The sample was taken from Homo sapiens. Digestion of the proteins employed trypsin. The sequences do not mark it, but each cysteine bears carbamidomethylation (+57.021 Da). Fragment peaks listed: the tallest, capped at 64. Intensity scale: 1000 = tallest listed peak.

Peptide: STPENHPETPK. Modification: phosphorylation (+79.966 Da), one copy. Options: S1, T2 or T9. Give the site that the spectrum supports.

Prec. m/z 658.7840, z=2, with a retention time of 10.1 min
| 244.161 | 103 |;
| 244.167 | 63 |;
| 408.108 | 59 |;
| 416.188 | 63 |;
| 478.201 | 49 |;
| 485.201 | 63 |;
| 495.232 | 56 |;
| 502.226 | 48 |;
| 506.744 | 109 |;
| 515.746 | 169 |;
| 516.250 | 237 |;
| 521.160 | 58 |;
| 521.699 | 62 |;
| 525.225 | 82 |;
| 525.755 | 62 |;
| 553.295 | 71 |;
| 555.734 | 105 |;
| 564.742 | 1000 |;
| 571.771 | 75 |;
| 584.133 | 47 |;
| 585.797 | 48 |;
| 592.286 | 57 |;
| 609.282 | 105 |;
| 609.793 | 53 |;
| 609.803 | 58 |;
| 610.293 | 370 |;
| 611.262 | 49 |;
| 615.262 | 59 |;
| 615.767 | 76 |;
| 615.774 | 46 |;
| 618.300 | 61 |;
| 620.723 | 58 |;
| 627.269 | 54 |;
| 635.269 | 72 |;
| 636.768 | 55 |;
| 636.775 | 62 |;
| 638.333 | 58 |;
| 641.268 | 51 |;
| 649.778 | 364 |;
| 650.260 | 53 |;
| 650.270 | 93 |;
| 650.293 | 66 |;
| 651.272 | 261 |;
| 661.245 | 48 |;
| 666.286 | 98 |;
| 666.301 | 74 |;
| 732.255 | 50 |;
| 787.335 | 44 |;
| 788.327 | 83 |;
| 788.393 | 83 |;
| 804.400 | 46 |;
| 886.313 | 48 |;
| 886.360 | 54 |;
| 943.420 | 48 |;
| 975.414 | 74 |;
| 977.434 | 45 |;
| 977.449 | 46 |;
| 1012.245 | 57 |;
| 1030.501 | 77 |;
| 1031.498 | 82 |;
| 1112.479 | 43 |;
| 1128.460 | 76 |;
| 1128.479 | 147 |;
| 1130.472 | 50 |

A modification at T9 accounts for y9^2 at 564.742, y5 at 651.272 and y9 at 1128.479, whereas one at T2 does not. The assignment to T9 agrees with y9^2 at 564.742, y5 at 651.272 and y9 at 1128.479, while the assignment to S1 does not. It is on T9, making the peptide STPENHPET(ph)PK.

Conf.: almost certain
Labelled peaks: [(564.742, "y9^2"), (649.778, "p-18^2"), (651.272, "y5"), (515.746, "y9-98^2"), (1128.479, "y9"), (555.734, "y9-18^2"), (666.286, "b6"), (650.270, "p-17^2"), (788.327, "y6"), (1031.498, "y9-98 13C"), (1030.501, "y9-98"), (615.767, "y10^2 13C"), (975.414, "b9-98"), (553.295, "y5-98"), (244.167, "y2"), (615.262, "y10^2"), (609.793, "p-98^2"), (804.400, "y7-98")]